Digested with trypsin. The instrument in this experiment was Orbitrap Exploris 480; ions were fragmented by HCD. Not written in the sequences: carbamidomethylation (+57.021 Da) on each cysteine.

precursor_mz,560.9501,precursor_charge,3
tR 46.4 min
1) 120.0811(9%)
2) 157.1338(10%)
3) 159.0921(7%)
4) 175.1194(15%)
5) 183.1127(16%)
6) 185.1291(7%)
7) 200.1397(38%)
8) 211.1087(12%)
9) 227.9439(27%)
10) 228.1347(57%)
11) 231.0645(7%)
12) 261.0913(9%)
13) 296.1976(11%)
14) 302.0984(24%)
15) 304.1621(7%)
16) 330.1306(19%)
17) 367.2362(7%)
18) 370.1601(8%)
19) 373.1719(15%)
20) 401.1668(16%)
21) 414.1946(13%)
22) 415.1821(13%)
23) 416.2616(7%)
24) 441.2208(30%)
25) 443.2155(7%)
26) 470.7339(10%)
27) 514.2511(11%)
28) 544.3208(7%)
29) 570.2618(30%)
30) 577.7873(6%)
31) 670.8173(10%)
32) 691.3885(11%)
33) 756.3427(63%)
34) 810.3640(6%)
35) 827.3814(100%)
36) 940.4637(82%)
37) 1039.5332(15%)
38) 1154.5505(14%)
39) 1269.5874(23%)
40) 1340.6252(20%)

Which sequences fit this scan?
INLADDVLAWEHER
P(correct): 99%

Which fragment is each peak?
175.1194 y1+; 304.1621 y2+; 441.2208 y3+; 570.2618 y4+; 756.3427 y5+; 827.3814 y6+; 414.1946 y6++; 940.4637 y7+; 470.7339 y7++; 1039.5332 y8+; 1154.5505 y9+; 577.7873 y9++; 1269.5874 y10+; 1340.6252 y11+; 670.8173 y11++; 228.1347 b2+; 370.1601 y5-NH3++; 211.1087 b2-NH3+; 200.1397 a2+; 157.1338 int. LA-CO; 185.1291 int. LA; 302.0984 int. ADD; 330.1306 int. DDV; 401.1668 int. ADDV; 415.1821 int. LADD; 443.2155 int. DDVL; 159.0921 imm. W

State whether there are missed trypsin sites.
No missed sites.

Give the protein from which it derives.
BOS complex subunit NCLN (Ncln, Q8VCM8, Mus musculus), residues 361 to 374; it is shared, with other genes numbering 1.

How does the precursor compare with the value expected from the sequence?
The theoretical value, m/z 560.9495, yields a relative error of +1.0 ppm.